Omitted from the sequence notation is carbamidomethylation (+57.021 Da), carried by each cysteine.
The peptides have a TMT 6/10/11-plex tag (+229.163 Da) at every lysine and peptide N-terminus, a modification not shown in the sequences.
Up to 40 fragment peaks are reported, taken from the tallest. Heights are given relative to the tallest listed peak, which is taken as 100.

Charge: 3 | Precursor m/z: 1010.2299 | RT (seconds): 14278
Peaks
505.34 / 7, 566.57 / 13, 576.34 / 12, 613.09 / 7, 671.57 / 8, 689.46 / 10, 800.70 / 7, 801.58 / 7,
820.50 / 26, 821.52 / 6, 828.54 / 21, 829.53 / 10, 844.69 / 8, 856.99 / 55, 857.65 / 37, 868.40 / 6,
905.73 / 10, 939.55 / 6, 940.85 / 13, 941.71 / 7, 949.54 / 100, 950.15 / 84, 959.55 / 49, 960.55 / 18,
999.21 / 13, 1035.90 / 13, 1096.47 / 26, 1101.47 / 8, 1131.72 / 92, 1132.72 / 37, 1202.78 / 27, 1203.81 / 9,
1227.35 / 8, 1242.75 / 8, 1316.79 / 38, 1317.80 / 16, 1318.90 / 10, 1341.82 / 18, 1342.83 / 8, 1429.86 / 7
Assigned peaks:
mz,ion
505.34,y(2)
576.34,y(3)
689.46,y(4)
820.50,y(5)
1131.72,y(8)
566.57,y(8)(2+)
1202.78,y(9)
1316.79,y(10)
1429.86,y(11)
844.69,y(14)(2+)
1035.90,y(18)(2+)
1101.47,y(19)(2+)
828.54,b(6)
959.55,b(7)
1242.75,b(10)
1341.82,b(11)
856.99,b(15)(2+)
949.54,b(17)(2+)
1227.35,b(22)(2+)
821.52,y(5)+i
829.53,b(6)+i
960.55,b(7)+i
1132.72,y(8)+i
1203.81,y(9)+i
1317.80,y(10)+i
1342.83,b(11)+i
Proposed peptide: VIDASIMPSVVSGNLNAPTIMIAEK
Posterior probability: 0.99
PTMs: only the fixed ones; Molecular formula: C128[13C]8H232N30[15N]2O40S2; Matched intensity: 72%; Bonds covered: 12 of 24; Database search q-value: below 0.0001; Precursor neutral mass: 3027.668 Da

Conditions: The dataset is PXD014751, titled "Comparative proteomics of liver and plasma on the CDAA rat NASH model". Taxon: Rattus norvegicus. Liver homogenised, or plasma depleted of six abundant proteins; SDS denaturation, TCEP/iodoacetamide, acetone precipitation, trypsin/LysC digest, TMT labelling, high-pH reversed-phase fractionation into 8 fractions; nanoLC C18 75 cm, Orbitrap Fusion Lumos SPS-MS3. Conditions of this sample: strain: Han Wistar (RjHan:WI); time: 12 weeks on diet; diet: CDAA and CSAA animals mixed in one TMT plex. Protease: trypsin. Acquired on Orbitrap Fusion Lumos with CID. Fragment tolerance: 0.5 m/z.